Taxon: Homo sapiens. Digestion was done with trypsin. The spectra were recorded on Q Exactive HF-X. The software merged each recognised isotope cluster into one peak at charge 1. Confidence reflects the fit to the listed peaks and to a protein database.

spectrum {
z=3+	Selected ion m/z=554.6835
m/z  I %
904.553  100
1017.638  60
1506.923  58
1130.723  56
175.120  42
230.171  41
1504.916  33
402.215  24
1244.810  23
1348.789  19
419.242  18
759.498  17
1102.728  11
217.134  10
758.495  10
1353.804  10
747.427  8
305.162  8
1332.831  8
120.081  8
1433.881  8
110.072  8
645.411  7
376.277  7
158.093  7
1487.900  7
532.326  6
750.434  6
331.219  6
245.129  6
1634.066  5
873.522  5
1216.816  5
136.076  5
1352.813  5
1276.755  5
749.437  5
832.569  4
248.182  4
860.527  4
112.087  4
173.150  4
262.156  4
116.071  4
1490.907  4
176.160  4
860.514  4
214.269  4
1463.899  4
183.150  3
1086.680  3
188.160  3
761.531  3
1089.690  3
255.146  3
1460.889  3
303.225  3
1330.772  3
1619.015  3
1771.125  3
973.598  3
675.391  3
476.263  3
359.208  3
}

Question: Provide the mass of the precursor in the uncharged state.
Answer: 1661.029 Da, which is the difference m/z − 1.00728 multiplied by 3.

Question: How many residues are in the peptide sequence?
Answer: A total of 10 residues.

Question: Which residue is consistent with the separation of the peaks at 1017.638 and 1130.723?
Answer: It works out to 113.085, which fits leucine or isoleucine (L/I) (residue mass 113.084).

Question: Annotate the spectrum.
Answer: 175.120 y1 +R, 419.242 y3 +PF, 532.326 y4 +L, 645.411 y5 +I, 758.495 y6 +I, 873.522 y7 +D, 331.219 b1 +(+229.16)-T, 904.553 b4 +TK(+229.16)D, 1017.638 b5 +I, 1130.723 b6 +I, 158.093 y1-NH3, 305.162 y2-NH3, 402.215 y3-NH3, 303.225 a1, 761.531 a3, 1102.728 a6, 217.134 internal PF-CO, 245.129 internal PF, 112.087 immonium R-NH3, 120.081 immonium F, 230.171 intact tag

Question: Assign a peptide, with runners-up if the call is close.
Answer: (+229.16)-TTK(+229.16)DIILPFR - 0.99

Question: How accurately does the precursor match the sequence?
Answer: Taking 554.6833 as the calculated m/z, the error equals +0.3 ppm.